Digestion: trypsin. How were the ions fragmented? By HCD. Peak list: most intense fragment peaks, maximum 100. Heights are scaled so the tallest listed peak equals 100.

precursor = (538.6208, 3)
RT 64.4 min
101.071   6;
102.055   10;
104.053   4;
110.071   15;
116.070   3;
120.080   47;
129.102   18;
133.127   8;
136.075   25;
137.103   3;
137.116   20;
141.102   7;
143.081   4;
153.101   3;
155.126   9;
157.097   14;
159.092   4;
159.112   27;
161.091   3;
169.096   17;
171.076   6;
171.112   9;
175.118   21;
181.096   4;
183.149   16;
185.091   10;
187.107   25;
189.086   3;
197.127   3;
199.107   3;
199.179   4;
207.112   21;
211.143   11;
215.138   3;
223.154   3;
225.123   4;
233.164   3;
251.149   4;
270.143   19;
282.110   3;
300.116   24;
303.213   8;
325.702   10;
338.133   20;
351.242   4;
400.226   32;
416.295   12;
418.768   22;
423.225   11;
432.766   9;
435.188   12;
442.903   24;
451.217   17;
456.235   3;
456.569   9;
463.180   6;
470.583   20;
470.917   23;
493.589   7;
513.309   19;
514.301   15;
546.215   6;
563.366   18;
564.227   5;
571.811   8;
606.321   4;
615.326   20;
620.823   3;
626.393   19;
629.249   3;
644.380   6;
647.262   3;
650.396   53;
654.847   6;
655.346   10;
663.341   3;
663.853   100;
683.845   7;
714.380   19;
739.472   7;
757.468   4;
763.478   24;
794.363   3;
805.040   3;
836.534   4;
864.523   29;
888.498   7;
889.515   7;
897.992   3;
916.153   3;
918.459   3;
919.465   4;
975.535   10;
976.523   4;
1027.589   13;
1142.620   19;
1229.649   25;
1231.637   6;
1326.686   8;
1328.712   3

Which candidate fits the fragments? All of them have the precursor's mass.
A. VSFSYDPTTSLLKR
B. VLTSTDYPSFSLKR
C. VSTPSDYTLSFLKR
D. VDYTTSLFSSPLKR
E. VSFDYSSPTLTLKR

Selected: C, VSTPSDYTLSFLKR.

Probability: 99%
Fragment ions:
- y1, 175.118
- y2, 303.213
- y3, 416.295
- y4, 563.366
- y5, 650.396
- y5(2+), 325.702
- y6, 763.478
- y7, 864.523
- y7(2+), 432.766
- y8, 1027.589
- y8(2+), 514.301
- y9, 1142.620
- y9(2+), 571.811
- y10, 1229.649
- y10(2+), 615.326
- y11, 1326.686
- y11(2+), 663.853
- y11(3+), 442.903
- y12(2+), 714.380
- b2, 187.107
- y10-18(2+), 606.321
- y11-18(2+), 654.847
- y11-17(2+), 655.346
- b2-18, 169.096
- b3-18, 270.143
- a2, 159.112
- int. PS-28, 157.097
- int. ST-28, 161.091
- int. ST-18, 171.076
- int. TP-28, 171.112
- int. TP-18, 181.096
- int. PS, 185.091
- int. ST, 189.086
- int. TL-18, 197.127
- int. TP, 199.107
- int. TL, 215.138
- int. PSD-18, 282.110
- int. PSD, 300.116
- int. PSDY, 463.180
- int. PSDYT, 564.227
- F immonium, 120.080
- Y immonium, 136.075